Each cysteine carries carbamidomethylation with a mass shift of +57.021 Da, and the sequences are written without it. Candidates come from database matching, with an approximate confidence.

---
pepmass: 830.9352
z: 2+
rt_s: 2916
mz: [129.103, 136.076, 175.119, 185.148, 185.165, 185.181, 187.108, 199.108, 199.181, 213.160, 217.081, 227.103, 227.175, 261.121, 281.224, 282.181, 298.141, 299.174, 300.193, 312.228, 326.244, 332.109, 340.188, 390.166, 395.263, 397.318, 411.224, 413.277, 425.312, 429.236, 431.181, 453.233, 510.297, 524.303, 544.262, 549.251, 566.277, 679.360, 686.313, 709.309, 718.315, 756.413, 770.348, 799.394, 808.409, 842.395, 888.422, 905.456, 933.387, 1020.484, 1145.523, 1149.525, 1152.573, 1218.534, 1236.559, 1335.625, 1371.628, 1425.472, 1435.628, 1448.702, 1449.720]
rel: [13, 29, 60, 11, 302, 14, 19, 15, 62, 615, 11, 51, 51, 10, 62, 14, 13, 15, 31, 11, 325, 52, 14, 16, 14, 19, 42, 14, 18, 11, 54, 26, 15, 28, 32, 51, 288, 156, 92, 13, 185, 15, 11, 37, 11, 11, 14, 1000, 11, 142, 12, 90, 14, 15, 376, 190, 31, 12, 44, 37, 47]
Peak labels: 136.076: Y immonium; 175.119: y1; 185.165: a2; 187.108: int VS; 199.108: int PE-CO; 199.181: int LI-CO; 213.160: b2; 217.081: int SE; 227.103: int PE; 227.175: int LI; 261.121: int PY; 282.181: int IVS-H2O; 300.193: int IVS; 326.244: b3; 332.109: int SED; 340.188: int PEL; 397.318: a4; 413.277: int LIVS; 425.312: b4; 429.236: int IVSE; 431.181: int VSED; 453.233: y7(2+); 549.251: y4-NH3; 566.277: y4; 679.360: y5; 756.413: b7; 808.409: y6; 888.422: y7-NH3; 905.456: y7; 1020.484: y8; 1149.525: y9; 1236.559: y10; 1335.625: y11; 1448.702: y12
Assignment: VLIVSEDPELPYMR
Estimated confidence: very high, 99%
Lower-ranked matches: nothing close
Modified residues: none
Calculated monoisotopic mass: 1659.8542 Da
Mass error: +1.0 ppm
Share of listed intensity explained: 84%
Bond coverage: 10 of 13
Protein's organism: Homo sapiens

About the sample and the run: The sample under study is from Homo sapiens. Proteolysis: trypsin. Fragment ions were generated by HCD.